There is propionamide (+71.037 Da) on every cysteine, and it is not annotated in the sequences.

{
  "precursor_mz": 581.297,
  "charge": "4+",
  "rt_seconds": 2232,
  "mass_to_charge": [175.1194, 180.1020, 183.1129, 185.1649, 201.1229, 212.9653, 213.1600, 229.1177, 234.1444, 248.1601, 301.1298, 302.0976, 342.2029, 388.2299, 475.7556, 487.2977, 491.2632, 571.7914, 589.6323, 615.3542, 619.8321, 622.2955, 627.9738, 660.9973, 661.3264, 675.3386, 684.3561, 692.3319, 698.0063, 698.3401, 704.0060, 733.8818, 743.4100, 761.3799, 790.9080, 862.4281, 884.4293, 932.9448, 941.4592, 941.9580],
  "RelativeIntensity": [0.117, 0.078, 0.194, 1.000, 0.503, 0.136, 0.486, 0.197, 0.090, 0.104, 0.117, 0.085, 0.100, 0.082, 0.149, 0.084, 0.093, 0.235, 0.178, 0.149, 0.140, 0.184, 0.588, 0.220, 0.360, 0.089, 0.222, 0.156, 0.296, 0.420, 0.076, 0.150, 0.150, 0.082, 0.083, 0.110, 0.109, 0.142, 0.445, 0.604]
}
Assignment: LVEVN[Deamidated]GENVEKETHQQVVNR [moderate, 80%] / LVEVNGEN[Deamidated]VEKETHQQVVNR [very weak, 10%]
The site of the modification is ambiguous.
Protein: Na(+)/H(+) exchange regulatory cofactor NHE-RF1 (NHERF1, Q3SZK8) | Measured neutral mass: 2321.159 Da
Peak assignments (first sequence):
ion	m/z
y1	175.1194
a2	185.1649
VE-CO internal	201.1229
b2	213.1600
VE internal	229.1177
N[Deamidated]GE internal	302.0976
b3	342.2029
y3	388.2299
y4	487.2977
y8++	491.2632
y15+++	589.6323
y5	615.3542
y10++	619.8321
y16+++	627.9738
y17+++	660.9973
y17+++ isotope	661.3264
y11-H2O++	675.3386
y11++	684.3561
y18+++	704.0060
y12++	733.8818
y6	743.4100
y13++	790.9080
y16-NH3++	932.9448
y16++	941.4592
y16++ isotope	941.9580

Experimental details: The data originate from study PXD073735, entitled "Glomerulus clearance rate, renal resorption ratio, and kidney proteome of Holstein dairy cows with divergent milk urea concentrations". Sample from Bos taurus. Proteolysis: trypsin. Spectra from Q Exactive HF.